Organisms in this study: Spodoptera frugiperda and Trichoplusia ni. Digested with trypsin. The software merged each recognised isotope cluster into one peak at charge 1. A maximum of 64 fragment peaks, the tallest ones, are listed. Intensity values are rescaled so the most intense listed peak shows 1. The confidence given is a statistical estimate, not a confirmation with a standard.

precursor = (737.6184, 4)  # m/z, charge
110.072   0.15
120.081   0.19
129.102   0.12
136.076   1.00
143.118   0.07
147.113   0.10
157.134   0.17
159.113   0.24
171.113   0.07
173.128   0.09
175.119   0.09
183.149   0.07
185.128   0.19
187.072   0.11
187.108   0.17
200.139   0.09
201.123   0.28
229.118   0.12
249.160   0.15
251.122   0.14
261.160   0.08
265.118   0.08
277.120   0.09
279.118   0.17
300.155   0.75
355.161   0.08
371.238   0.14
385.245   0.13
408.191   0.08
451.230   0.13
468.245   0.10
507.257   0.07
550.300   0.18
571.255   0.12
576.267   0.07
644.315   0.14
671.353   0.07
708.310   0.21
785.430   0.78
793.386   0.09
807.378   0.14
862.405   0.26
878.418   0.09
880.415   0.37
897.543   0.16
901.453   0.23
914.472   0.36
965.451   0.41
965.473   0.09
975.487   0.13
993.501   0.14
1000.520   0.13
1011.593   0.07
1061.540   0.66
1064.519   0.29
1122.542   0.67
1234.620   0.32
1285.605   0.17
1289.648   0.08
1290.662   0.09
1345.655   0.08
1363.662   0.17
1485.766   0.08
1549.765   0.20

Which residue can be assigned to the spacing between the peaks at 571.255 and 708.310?
It works out to 137.055, which fits histidine (H) (residue mass 137.059).

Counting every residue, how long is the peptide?
Residue count: 27.

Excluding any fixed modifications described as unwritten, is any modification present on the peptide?
Yes. Present: oxidation on M26.

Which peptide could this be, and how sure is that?
LAEHVGADSLEYLSVEGLVSAVHYNM(ox)K
Assignment confidence: secure, 99%
Next best: none in contention

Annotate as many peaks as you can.
110.072,imm(H)
129.102,y1-H2O+
136.076,imm(Y)
143.118,int(GL-CO)
147.113,y1+
157.134,a2+
159.113,int(SV-CO)
171.113,int(GL)
173.128,int(SL-CO)
185.128,b2+
187.072,int(AD)
187.108,int(SV)
201.123,int(SL)
229.118,int(VE)
277.120,y2-NH3+
300.155,int(EGL)
408.191,y3+
451.230,b4+
507.257,y4-CH4SO+
550.300,b5+
571.255,y4+
644.315,y5-CH4SO+
708.310,y5+
793.386,b8+
807.378,y6+
862.405,b9-H2O+
878.418,y7+
880.415,b9+
901.453,y8-CH4SO+
965.451,y8+
975.487,b10-H2O+
993.501,b10+
1000.520,y9-CH4SO+
1064.519,y9+
1122.542,b11+
1234.620,y11+
1285.605,b12+
1345.655,y12-H2O+
1363.662,y12+
1485.766,y14-CH4SO+
1549.765,y14+

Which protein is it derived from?
Amidophosphoribosyltransferase (LOC118262525, A0A9R0EY68, Spodoptera frugiperda), residues 522 to 548; the same sequence is also encoded elsewhere (other genes: 1).

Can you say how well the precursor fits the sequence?
m/z (calc) = 737.6181; error = +0.4 ppm.